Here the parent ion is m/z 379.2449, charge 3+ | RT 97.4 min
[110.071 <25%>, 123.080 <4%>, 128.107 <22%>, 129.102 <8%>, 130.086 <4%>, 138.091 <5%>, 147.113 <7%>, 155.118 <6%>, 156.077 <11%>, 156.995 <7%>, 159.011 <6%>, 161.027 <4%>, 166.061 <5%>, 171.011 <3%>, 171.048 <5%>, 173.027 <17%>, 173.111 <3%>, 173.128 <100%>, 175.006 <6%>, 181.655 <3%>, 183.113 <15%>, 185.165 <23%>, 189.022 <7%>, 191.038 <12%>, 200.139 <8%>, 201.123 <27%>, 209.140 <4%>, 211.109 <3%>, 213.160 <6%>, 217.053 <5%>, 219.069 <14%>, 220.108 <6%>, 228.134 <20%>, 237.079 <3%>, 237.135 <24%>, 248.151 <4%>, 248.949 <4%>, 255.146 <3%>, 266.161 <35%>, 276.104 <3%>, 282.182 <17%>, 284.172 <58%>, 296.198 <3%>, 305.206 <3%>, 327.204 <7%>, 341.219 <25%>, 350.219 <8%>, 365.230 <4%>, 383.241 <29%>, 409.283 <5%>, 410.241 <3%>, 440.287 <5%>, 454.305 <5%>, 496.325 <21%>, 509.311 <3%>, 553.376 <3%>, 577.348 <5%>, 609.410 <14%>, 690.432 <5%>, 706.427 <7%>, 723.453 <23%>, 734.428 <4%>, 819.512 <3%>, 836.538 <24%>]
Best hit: VTVLNLLVHK
Confidence: 0.99
Modifications: none
Theoretical neutral mass: 1134.7125 Da
Precursor error: +0.3 ppm
Backbone bonds with an ion: 8 of 9
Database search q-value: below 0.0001
Measured neutral mass: 1134.713 Da
Fragment annotation: 110.07 H immonium | 129.10 y1-H2O | 130.09 y1-NH3 | 147.11 y1 | 173.13 a2 | 183.11 b2-H2O | 185.17 internal-VL-CO | 200.14 internal-LN-CO | 201.12 b2 | 209.14 internal-VH-CO | 213.16 internal-VL | 228.13 internal-LN | 237.14 internal-VH | 266.16 y2-H2O | 282.18 b3-H2O | 284.17 y2 | 305.21 y5 2+ | 327.20 internal-VLN | 341.22 internal-LNL | 350.22 internal-LVH | 365.23 y3-H2O | 383.24 y3 | 440.29 internal-VLNL | 454.31 internal-LNLL | 496.33 y4 | 509.31 b5-H2O | 609.41 y5 | 706.43 y6-NH3 | 723.45 y6 | 819.51 y7-NH3 | 836.54 y7

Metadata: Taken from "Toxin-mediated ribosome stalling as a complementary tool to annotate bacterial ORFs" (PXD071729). Biological source: Mycobacterium tuberculosis H37Rv. Proteolysis was carried out with trypsin. For these measurements the instrument was Orbitrap Eclipse.